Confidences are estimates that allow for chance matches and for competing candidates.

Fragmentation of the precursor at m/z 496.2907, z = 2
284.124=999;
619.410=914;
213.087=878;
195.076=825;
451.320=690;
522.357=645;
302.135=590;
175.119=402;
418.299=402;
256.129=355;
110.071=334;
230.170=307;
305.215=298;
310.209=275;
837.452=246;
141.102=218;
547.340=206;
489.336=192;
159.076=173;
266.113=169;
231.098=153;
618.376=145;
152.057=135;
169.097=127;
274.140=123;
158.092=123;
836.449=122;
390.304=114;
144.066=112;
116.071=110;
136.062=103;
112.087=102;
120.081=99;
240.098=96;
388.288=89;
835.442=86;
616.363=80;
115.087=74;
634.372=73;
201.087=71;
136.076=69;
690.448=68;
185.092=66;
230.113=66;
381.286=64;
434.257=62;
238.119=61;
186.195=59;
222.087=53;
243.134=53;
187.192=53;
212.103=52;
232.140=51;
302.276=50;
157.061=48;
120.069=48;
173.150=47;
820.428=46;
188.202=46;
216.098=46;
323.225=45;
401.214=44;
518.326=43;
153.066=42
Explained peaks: a1 (116.071), AP-CO internal (141.102), b1 (144.066), SA internal (159.076), AP internal (169.097), SAA-H2O internal (212.103), b2-H2O (213.087), SAA internal (230.113), b2 (231.098), a3 (274.140), b3-H2O (284.124), b3 (302.135), tag ion (305.215), y1 (451.320), y2 (522.357), y3 (619.410), y4 (690.448)
Proposed sequence: (+42.01)-TSAAPAK(+304.21) - 99%
Mass error: -0.2 ppm; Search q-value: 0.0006; Protein's organism: Homo sapiens; Measured neutral mass: 990.567 Da

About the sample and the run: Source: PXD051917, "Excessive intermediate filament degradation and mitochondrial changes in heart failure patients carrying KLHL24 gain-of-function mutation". Source species: Homo sapiens. Proteins were proteolysed with trypsin. The measurements used Orbitrap Exploris 480 as the mass spectrometer and HCD for fragmentation.